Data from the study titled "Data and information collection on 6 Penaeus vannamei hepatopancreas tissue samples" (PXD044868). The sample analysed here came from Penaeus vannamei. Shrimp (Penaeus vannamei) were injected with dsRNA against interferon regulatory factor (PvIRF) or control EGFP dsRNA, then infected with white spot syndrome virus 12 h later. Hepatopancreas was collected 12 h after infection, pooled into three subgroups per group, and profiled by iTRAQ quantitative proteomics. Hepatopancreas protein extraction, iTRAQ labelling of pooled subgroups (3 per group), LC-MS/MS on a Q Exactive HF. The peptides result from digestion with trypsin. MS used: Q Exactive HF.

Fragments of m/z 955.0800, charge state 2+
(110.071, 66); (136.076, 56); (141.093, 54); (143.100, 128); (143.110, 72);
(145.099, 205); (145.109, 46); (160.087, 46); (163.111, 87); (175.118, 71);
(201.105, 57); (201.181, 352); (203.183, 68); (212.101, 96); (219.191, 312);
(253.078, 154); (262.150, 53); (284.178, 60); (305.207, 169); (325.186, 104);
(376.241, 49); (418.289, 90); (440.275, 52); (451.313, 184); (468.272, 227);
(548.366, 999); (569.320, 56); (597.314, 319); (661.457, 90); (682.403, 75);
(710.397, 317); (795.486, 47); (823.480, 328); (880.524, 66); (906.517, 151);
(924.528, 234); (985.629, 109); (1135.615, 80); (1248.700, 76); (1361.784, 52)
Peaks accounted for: 451.313 (y1), 548.366 (y2), 661.457 (y3), 985.629 (y6), 468.272 (b1), 597.314 (b2), 710.397 (b3), 823.480 (b4), 924.528 (b5), 1135.615 (b7), 1248.700 (b8), 1361.784 (b9), 906.517 (b5-H2O), 440.275 (a1), 569.320 (a2), 682.403 (a3), 795.486 (a4), 212.101 (internal-PN), 325.186 (internal-PNI), 136.076 (imm. Y)
Possible sequences:
- [iTRAQ8plex]-YELLTPNIIPK[iTRAQ8plex] (99%)
PTMs: an iTRAQ 8-plex tag on the N-terminus and an iTRAQ 8-plex tag on K11
Share of listed intensity explained: 62%
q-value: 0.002
Protein match: Putative myosin heavy chain, non-muscle-like (C7M84_023302, A0A3R7MQU7)
Protein positions: 257-267
Organism: Penaeus vannamei